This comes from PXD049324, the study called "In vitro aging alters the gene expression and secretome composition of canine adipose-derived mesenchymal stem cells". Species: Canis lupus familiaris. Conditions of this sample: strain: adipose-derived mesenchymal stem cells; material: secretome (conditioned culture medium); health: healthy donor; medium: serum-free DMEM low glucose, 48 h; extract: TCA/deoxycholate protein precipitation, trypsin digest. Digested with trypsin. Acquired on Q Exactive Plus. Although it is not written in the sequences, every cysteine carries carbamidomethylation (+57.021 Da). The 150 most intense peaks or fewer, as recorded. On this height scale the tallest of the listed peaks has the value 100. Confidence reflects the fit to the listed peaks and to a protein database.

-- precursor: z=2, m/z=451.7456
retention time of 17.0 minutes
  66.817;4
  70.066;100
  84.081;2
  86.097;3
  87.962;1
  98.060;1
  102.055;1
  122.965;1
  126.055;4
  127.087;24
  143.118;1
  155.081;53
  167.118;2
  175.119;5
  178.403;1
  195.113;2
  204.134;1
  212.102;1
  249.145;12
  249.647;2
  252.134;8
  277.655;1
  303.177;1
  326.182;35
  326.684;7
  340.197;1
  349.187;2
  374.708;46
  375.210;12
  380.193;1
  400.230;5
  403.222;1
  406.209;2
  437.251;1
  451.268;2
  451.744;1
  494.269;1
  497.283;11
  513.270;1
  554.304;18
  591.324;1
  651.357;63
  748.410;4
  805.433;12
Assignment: PGPPGPPGAR
How sure: 0.99
Elemental formula: C40H63N13O11; Calculated mass: 901.4770 Da; Mass error: -0.4 ppm; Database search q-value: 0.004; Observed mass: 901.477 Da; Order taken from the database: G8-A9
Explained peaks: y(1) +R (175.119) | y(3) +GA (303.177) | y(4) +P (400.230) | y(5) +P (497.283) | y(5)++ (249.145) | y(6) +G (554.304) | y(6)++ (277.655) | y(7) +P (651.357) | y(7)++ (326.182) | y(8) +P (748.410) | y(8)++ (374.708) | y(9) +G (805.433) | y(9)++ (403.222) | b(2) +PG (155.081) | b(3) +P (252.134) | b(4) +P (349.187) | b(5) +G (406.209) | a(2) (127.087) | p++ (451.744) | int PP-CO (167.118) | int PP (195.113) | immonium P (70.066) | y(5)++ isotope (249.647) | y(7)++ isotope (326.684) | y(8)++ isotope (375.210)